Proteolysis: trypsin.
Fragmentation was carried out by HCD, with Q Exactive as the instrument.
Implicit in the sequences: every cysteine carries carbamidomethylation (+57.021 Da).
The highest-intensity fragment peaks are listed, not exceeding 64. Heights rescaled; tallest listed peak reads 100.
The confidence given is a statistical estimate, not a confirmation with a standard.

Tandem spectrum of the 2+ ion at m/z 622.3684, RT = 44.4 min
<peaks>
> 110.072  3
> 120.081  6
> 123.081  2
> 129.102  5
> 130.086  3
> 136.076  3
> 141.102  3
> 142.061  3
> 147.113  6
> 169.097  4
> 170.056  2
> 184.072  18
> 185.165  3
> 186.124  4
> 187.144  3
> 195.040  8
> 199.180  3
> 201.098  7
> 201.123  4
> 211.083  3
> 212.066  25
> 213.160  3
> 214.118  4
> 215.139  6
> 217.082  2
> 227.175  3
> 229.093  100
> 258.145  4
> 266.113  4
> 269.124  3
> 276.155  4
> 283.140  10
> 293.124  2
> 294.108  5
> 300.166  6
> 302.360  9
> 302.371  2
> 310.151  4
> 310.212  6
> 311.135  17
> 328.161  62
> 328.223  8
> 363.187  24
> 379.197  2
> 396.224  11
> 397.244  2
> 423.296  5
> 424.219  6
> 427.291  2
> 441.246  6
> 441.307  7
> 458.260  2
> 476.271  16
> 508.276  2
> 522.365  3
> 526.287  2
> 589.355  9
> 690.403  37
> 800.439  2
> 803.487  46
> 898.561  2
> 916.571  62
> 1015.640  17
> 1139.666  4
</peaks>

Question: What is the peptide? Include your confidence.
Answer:
1) NNVLITILSEK: high, 99%

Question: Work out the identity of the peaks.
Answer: y(1)-H2O at 129.10, y(1)-NH3 at 130.09, y(1) at 147.11, internal-VL-CO at 185.17, internal-NV-CO at 186.12, internal-IT-CO at 187.14, internal-LI-CO at 199.18, a(2) at 201.10, internal-LS at 201.12, b(2)-H2O at 211.08, b(2)-NH3 at 212.07, internal-VL at 213.16, internal-NV at 214.12, internal-IT at 215.14, internal-SE at 217.08, internal-LI at 227.18, b(2) at 229.09, y(2)-H2O at 258.15, y(2) at 276.16, a(3) at 300.17, b(3)-H2O at 310.15, internal-LIT-H2O at 310.21, b(3)-NH3 at 311.14, b(3) at 328.16, internal-LIT at 328.22, y(3) at 363.19, b(4)-NH3 at 424.22, internal-VLIT at 427.29, b(4) at 441.25, internal-LITI at 441.31, y(4)-H2O at 458.26, y(4) at 476.27, y(5) at 589.36, y(6) at 690.40, y(7) at 803.49, y(8)-H2O at 898.56, y(8) at 916.57, y(9) at 1015.64

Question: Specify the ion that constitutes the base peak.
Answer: It is b(2) at m/z 229.093: the first 2 residues (NN), charge 1+.

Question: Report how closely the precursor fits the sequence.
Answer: Theory gives m/z 622.3665; the error is then +3.1 ppm.

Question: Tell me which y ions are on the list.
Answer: y1, y2, y3, y4, y5, y6, y7, y8 and y9.

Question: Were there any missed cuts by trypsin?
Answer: No site was missed.